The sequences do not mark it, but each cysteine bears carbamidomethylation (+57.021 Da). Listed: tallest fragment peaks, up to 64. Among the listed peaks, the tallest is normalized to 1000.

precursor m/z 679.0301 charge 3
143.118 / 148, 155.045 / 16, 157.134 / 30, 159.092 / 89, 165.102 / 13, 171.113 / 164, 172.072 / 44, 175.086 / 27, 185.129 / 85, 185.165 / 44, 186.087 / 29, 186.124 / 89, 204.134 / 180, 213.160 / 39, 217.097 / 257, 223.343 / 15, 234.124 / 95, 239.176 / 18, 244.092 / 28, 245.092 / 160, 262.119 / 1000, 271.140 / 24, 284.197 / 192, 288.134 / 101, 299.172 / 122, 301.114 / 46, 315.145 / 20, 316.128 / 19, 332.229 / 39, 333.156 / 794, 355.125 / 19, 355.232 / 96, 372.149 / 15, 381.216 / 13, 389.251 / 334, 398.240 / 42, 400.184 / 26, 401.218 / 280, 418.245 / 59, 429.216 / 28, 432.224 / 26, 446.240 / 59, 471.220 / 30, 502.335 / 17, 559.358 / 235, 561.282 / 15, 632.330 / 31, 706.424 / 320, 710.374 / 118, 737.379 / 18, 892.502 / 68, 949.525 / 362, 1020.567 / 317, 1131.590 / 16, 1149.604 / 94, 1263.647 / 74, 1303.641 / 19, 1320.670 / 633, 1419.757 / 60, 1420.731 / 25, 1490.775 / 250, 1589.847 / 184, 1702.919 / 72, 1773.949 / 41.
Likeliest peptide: FNALVAVGNEAGWFGIGKGK
How sure: 99%
Could also be: nothing close
Molecular formula: C95H143N25O25
Intensity explained: 88%
Bonds covered: 17 of 19
Protein: Small ribosomal subunit protein uS5 (rps5p, A0A060HQ02)
Protein's organism: Nitrososphaera viennensis
Peak assignments:
| m/z | ion |
|---|---|
| 143.118 | VA-CO internal |
| 157.134 | AL-CO internal |
| 159.092 | immonium W |
| 171.113 | VA internal |
| 172.072 | GN internal |
| 185.129 | AL internal |
| 185.165 | LV-CO internal |
| 186.087 | NA internal |
| 186.124 | y(2)-H2O |
| 204.134 | y(2) |
| 213.160 | LV internal |
| 234.124 | a(2) |
| 244.092 | NE internal |
| 245.092 | b(2)-NH3 |
| 262.119 | b(2) |
| 271.140 | VGN internal |
| 284.197 | ALV internal |
| 299.172 | NAL internal |
| 301.114 | GNE internal |
| 315.145 | b(3)-H2O |
| 316.128 | b(3)-NH3 |
| 332.229 | y(3) |
| 333.156 | b(3) |
| 355.232 | ALVA internal |
| 372.149 | GNEA internal |
| 389.251 | y(4) |
| 398.240 | NALV internal |
| 400.184 | VGNE internal |
| 418.245 | a(4) |
| 429.216 | b(4)-NH3 |
| 446.240 | b(4) |
| 502.335 | y(5) |
| 559.358 | y(6) |
| 632.330 | y(12)++ |
| 706.424 | y(7) |
| 710.374 | y(14)++ |
| 737.379 | y(15)-NH3++ |
| 892.502 | y(8) |
| 949.525 | y(9) |
| 1020.567 | y(10) |
| 1131.590 | y(11)-H2O |
| 1149.604 | y(11) |
| 1263.647 | y(12) |
| 1303.641 | y(13)-NH3 |
| 1320.670 | y(13) |
| 1490.775 | y(15) |
| 1589.847 | y(16) |
| 1702.919 | y(17) |

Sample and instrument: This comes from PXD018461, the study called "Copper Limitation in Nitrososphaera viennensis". Sampled organism(s): Nitrososphaera viennensis EN76. Recorded for this sample: strain: EN76; material: cells; treatment: copper limitation (TETA chelator); time: 13 days; extract: TRIzol protein extract. For digestion, trypsin was used. The instrument in this experiment was Q Exactive Plus. Where isotope peaks gave a fragment's charge, it was converted to its singly charged m/z.